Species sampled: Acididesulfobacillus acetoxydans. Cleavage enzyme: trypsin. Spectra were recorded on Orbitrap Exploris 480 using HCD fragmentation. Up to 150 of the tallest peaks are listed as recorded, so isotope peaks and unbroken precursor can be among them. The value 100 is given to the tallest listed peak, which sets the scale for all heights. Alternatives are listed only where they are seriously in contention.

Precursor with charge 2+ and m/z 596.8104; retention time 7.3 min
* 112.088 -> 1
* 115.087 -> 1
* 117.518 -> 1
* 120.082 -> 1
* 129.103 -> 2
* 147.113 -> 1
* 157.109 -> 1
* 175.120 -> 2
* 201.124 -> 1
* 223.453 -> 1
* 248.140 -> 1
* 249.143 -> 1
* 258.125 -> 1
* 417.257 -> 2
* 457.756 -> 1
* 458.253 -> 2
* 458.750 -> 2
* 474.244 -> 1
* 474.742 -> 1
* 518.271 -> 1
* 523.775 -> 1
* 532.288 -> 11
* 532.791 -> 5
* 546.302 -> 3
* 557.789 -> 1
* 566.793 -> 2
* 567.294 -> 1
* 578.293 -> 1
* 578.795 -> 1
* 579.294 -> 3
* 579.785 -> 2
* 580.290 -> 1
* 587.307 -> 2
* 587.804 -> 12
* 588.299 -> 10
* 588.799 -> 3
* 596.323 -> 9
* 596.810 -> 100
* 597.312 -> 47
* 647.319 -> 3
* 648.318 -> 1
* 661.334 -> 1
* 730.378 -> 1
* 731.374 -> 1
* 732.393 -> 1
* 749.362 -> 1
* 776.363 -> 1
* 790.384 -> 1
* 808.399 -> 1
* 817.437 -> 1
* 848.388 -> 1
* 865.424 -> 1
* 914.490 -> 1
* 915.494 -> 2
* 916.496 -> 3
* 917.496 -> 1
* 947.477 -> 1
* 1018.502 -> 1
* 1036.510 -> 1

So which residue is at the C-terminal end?
R (arginine).

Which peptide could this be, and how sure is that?
EVRFDEKGGR (prob. 99%)

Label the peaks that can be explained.
| m/z | ion |
|---|---|
| 596.81 | p++ |
| 597.31 | p++ M+1 |
| 587.80 | p-H2O++ |
| 532.29 | b4 |
| 546.30 | y5 |
| 647.32 | b5 |
| 417.26 | y4 |
| 175.12 | y1 |
| 808.40 | y7 |
| 776.36 | b6 |
| 523.78 | y9-NH3++ |
| 947.48 | y8-NH3 |
| 201.12 | a2 |
| 661.33 | y6 |
| 648.32 | b5 M+1 |
| 157.11 | y1-H2O |
| 474.24 | y8-NH3++ |
| 1018.50 | b9 |
| 790.38 | y7-H2O |
| 120.08 | immonium F |
| 474.74 | y8-NH3++ M+1 |
| 112.09 | immonium R-NH3 |